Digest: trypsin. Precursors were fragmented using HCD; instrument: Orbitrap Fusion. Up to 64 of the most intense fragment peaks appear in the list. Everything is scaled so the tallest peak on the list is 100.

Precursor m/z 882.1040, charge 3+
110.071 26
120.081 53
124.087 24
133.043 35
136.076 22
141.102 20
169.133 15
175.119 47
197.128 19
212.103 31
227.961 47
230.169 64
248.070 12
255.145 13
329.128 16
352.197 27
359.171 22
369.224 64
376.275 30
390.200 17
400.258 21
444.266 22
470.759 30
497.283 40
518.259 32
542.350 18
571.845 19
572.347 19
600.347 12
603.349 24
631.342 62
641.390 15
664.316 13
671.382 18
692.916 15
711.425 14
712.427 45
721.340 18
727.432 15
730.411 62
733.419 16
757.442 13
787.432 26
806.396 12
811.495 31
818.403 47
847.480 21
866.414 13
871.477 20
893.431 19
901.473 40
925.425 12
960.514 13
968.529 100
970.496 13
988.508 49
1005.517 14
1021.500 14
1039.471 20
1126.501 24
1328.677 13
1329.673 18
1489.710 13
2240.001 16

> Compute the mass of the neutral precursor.
The value is 2643.290 Da, the product of (m/z − 1.00728) and 3.

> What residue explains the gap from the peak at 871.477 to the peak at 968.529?
They sit 97.052 apart, and that matches proline (P) (residue mass 97.053).

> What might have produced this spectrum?
  [+229.1629]-C[+57.0215]QIVGNSPAC[+57.0215]SC[+57.0215]LPNFIGAPPR - 0.99

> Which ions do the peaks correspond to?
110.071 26 ?
120.081 53 Imm-F
124.087 24 ?
133.043 35 Imm-C(cam)
136.076 22 ?
141.102 20 ?
169.133 15 ?
175.119 47 y1
197.128 19 ?
212.103 31 int. PN
227.961 47 ?
230.169 64 tag ion
248.070 12 int. C[+57.0215]S
255.145 13 y2-NH3
329.128 16 int. PAC[+57.0215]
352.197 27 y3-NH3
359.171 22 int. PNF
369.224 64 y3
376.275 30 ?
390.200 17 b1
400.258 21 ?
444.266 22 ?
470.759 30 ?
497.283 40 y5
518.259 32 b2
542.350 18 ?
571.845 19 ?
572.347 19 ?
600.347 12 ?
603.349 24 a3
631.342 62 b3
641.390 15 ?
664.316 13 ?
671.382 18 ?
692.916 15 ?
711.425 14 ?
712.427 45 ?
721.340 18 ?
727.432 15 ?
730.411 62 b4
733.419 16 ?
757.442 13 y7
787.432 26 b5
806.396 12 ?
811.495 31 ?
818.403 47 ?
847.480 21 ?
866.414 13 ?
871.477 20 y8
893.431 19 ?
901.473 40 b6
925.425 12 ?
960.514 13 a7
968.529 100 y9
970.496 13 b7-H2O
988.508 49 b7
1005.517 14 ?
1021.500 14 ?
1039.471 20 ?
1126.501 24 ?
1328.677 13 y12
1329.673 18 y12 M+1
1489.710 13 ?
2240.001 16 ?

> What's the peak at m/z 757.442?
The signal at m/z 757.442 corresponds to y7, namely the last 7 residues (FIGAPPR), charge 1+.

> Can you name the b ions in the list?
b1, b2, b3, b4, b5, b6 and b7.